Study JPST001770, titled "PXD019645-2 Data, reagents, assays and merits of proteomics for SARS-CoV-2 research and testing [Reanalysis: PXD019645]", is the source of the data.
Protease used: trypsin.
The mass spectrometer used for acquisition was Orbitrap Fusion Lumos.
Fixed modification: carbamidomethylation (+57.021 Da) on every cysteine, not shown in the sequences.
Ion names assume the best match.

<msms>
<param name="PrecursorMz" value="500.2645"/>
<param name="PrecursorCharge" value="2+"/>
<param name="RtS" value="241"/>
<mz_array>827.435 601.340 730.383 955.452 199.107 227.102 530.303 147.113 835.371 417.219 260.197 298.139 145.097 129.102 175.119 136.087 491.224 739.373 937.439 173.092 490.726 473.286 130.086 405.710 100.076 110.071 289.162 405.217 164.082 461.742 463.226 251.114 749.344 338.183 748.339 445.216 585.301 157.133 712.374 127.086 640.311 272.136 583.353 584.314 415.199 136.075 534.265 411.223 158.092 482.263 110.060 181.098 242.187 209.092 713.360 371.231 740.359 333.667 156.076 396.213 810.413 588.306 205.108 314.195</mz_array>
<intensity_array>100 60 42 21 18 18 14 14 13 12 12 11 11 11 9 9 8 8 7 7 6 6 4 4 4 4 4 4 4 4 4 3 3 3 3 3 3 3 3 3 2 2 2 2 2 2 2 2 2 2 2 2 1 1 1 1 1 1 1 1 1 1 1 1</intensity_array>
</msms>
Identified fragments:
175.119 y1
289.162 y2
417.219 y3
530.303 y4
601.340 y5
730.383 y6
827.435 y7
173.092 b2
158.092 y1-NH3
272.136 y2-NH3
584.314 y5-NH3
712.374 y6-H2O
713.360 y6-NH3
810.413 y7-NH3
405.217 y7-H2O++
405.710 y7-NH3++
145.097 a2
181.098 internal TP-H2O
199.107 internal TP
209.092 internal PE-H2O
227.102 internal PE
298.139 internal PEA
411.223 internal PEAI
Possible identities:
  ATPEAIQNR: 99%
PTMs: none | Molecular formula: C41H70N14O15 | Monoisotopic mass: 998.5145 Da | Error: -0.1 ppm | Share of listed intensity explained: 64% | Residues the ladder does not order: A1-T2